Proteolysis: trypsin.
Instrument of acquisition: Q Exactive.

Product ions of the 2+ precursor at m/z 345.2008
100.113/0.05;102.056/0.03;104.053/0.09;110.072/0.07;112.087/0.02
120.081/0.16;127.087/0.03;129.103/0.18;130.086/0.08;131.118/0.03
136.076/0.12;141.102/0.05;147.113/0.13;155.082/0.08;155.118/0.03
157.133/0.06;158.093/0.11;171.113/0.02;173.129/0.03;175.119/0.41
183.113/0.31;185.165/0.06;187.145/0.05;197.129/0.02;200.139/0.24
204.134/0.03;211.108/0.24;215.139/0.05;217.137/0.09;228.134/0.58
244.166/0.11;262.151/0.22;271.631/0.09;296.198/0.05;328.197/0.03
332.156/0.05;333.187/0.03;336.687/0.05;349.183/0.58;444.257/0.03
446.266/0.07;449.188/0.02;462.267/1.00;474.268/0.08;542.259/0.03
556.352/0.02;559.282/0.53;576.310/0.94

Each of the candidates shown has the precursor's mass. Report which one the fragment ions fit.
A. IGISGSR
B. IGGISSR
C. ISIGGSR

It is B, IGGISSR. Totals of matched b and y ions: 4 for A, 7 for B and 3 for C.

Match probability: 0.98
Fragment matches:
immonium R-NH3: 112.087
y1-NH3: 158.093
b2: 171.113
y1: 175.119
a3: 200.139
b3: 228.134
y2: 262.151
y3-NH3: 332.156
precursor-NH3 2+: 336.687
y3: 349.183
y4-H2O: 444.257
y4: 462.267
y6-NH3: 559.282
y6: 576.310